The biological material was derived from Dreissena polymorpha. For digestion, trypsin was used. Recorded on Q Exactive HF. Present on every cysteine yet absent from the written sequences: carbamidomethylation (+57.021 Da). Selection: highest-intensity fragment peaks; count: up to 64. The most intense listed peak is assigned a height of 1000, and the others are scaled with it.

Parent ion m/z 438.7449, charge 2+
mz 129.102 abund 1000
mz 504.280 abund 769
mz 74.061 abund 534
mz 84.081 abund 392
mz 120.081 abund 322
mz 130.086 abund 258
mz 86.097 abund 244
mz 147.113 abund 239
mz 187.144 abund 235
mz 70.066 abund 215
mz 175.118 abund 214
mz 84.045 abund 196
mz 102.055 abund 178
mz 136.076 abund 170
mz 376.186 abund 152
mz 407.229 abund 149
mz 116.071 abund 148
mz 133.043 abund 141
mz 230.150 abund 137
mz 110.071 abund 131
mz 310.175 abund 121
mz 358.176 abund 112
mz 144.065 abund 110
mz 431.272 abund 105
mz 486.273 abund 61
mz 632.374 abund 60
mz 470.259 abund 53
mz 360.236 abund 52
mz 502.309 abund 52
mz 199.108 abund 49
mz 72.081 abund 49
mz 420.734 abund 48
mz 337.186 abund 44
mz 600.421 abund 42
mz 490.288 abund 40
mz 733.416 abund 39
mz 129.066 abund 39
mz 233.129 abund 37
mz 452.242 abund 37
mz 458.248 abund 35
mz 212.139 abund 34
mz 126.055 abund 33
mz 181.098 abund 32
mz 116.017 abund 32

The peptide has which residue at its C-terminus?
Lysine, written K.

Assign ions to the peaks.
{"147.11": "y(1) +K", "310.18": "y(2) +Y", "407.23": "y(3) +P", "504.28": "y(4) +P", "632.37": "y(5) +K", "733.42": "y(6) +T", "144.07": "b(1) +(ac)-T", "470.26": "b(4) +TKP", "129.10": "y(1)-H2O", "130.09": "y(1)-NH3", "486.27": "y(4)-H2O", "452.24": "b(4)-H2O", "116.07": "a(1)", "358.18": "int(PPY)", "70.07": "imm. P", "74.06": "imm. T", "84.08": "imm. K-NH3", "136.08": "imm. Y"}

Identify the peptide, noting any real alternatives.
(ac)-TTKPPYK, probability 0.99

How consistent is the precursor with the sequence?
m/z calculated: 438.7449. Resulting error: 0.0 ppm.